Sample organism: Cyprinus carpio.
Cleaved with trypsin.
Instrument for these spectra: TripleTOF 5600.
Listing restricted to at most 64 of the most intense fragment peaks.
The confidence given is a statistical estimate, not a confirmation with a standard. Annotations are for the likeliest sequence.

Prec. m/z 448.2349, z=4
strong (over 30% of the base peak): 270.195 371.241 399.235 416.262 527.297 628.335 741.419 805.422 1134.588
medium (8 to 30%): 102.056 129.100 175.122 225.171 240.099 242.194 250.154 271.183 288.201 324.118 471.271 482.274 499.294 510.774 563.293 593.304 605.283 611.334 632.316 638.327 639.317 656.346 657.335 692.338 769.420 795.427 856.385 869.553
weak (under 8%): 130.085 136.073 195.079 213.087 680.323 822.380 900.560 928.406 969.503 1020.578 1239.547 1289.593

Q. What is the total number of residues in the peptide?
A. The peptide is 14 residues long.

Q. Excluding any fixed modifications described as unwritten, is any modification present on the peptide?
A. Yes, this peptide has oxidation on M11.

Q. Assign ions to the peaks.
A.
ion	m/z
y1+	175.122
y2+	288.201
y3+	416.262
y4+	563.293
y5+	692.338
y6+	805.422
y8++	510.774
y9+	1134.588
y10++	632.316
b2+	270.195
b3+	399.235
b4+	527.297
b5+	656.346
y6-CH4SO+	741.419
b5-H2O+	638.327
b5-NH3+	639.317
a2+	242.194
a3+	371.241
a4+	499.294
imm E	102.056

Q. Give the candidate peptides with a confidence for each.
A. {"RLEQENSKLEM[+15.9949]QIR": "99%"}

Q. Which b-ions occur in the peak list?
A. b2, b3, b4 and b5.

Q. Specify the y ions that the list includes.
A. y1, y2, y3, y4, y5, y6, y8, y9 and y10.

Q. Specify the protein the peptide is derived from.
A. Keratin, type I cytoskeletal 18-like (LOC109069176, A0A8C1K1X2), residues 155 to 168; number of other genes with the same peptide: 2.

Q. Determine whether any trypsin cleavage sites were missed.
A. The sequence shows 2: after R1 and K8.